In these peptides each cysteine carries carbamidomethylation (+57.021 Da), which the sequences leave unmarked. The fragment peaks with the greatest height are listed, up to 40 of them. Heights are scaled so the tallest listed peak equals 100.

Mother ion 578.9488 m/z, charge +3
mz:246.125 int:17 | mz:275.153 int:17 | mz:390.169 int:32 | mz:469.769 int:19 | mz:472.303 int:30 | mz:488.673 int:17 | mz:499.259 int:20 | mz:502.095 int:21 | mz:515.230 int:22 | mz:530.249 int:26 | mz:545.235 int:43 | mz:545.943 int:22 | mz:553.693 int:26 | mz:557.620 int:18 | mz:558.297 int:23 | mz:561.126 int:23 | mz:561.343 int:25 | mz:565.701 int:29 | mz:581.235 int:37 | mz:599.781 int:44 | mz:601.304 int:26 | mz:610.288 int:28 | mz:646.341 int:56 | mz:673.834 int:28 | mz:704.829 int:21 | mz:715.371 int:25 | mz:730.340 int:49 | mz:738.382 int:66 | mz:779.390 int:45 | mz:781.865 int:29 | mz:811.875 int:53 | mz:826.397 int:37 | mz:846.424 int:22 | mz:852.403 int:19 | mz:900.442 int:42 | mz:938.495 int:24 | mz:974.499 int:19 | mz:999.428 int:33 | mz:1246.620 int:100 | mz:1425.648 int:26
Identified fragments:
390.169	b3
557.620	precursor-CH4SO^3
646.341	y6
1246.620	y11
Peptide: LM[Oxidation]EVHGDYKEDVGVK (prob. 0.60)

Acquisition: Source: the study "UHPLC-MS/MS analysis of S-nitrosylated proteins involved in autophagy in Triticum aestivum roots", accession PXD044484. This sample is of Triticum aestivum origin. Conditions of this sample: strain: Kazanskaya Yubileinaya; material: root tips; extract: water-soluble proteins, in-gel trypsin digest of excised gel band. The proteins were cleaved with trypsin. The measurements were made on timsTOF Pro 2.